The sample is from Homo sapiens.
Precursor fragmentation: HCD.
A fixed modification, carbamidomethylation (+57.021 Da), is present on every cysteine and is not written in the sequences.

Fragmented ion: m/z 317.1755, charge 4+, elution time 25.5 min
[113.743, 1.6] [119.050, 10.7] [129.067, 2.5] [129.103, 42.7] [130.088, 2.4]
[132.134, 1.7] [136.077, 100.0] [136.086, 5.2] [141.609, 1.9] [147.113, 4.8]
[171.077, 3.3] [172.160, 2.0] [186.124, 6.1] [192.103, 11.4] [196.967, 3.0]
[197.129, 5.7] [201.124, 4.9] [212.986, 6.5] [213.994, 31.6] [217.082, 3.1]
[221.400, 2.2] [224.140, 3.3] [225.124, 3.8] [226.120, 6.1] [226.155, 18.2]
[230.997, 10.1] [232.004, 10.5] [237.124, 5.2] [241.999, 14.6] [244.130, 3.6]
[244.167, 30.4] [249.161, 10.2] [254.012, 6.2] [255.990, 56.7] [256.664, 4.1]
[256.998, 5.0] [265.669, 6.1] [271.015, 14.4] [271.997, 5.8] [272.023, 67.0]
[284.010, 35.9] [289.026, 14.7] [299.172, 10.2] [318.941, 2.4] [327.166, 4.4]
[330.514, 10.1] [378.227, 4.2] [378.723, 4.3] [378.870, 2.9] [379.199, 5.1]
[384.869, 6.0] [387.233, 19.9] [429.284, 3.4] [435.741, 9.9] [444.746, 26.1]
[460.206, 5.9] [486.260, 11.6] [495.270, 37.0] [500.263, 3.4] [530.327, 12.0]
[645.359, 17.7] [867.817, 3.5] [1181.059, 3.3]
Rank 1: LYTDKDTGKPK (very strong, 99%)
Mods: none; Molecular formula: C56H92N14O19; Monoisotopic mass: 1264.6663 Da; Precursor mass error: +5.2 ppm; Cleavages seen: 9 of 10; Protein match: TATA-binding protein-associated factor 2N (TAF15, Q92804); Precursor neutral mass: 1264.673 Da
Assigned peaks:
147.11,y1
244.17,y2
429.28,y4
530.33,y5
265.67,y5^2
645.36,y6
387.23,y7^2
444.75,y8^2
495.27,y9^2
330.51,y9^3
384.87,y10^3
129.10,y1-H2O
130.09,y1-NH3
226.16,y2-H2O
256.66,y5-H2O^2
378.23,y7-H2O^2
378.72,y7-NH3^2
435.74,y8-H2O^2
486.26,y9-H2O^2
249.16,a2
186.12,GK internal
217.08,TD internal
244.13,DK internal
460.21,TDKD internal
136.08,immonium Y